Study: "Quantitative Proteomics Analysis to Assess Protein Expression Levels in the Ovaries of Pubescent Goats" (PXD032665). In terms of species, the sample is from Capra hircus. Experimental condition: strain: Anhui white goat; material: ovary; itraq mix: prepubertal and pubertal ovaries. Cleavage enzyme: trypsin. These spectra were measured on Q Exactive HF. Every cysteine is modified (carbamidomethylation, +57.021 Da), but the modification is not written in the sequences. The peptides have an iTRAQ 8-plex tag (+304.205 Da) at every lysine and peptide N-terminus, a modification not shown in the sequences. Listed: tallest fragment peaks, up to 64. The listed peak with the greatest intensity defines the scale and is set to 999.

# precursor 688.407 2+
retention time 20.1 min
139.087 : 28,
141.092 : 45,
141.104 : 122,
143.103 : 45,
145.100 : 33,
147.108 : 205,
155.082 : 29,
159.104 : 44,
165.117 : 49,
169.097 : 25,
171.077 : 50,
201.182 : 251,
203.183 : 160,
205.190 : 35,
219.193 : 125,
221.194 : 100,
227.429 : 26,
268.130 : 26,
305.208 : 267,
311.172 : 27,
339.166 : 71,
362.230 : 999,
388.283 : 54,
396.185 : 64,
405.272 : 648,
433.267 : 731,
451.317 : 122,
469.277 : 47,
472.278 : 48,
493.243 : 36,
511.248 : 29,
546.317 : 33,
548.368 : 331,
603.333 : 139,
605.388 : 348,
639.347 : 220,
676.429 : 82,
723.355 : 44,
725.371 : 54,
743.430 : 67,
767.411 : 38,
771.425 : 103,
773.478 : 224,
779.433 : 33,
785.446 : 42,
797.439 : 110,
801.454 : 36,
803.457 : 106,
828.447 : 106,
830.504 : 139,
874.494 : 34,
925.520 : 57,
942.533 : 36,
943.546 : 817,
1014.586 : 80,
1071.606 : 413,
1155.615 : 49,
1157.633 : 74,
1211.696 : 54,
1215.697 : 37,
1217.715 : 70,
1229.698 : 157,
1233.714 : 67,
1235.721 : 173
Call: GSPGPPGAK (very strong, 98%)
Modifications: only the fixed ones; Monoisotopic mass: 1374.8081 Da; Intensity explained: 23%; Backbone bonds with an ion: 6 of 8; Stretches of unproven order: S2-P3, G7-A8
Annotation: 339.166 SPGP internal, 362.230 b(1), 451.317 y(1), 546.317 b(3), 603.333 b(4), 676.429 y(4), 773.478 y(5), 779.433 b(6)-H2O, 797.439 b(6), 830.504 y(6), 1014.586 y(8)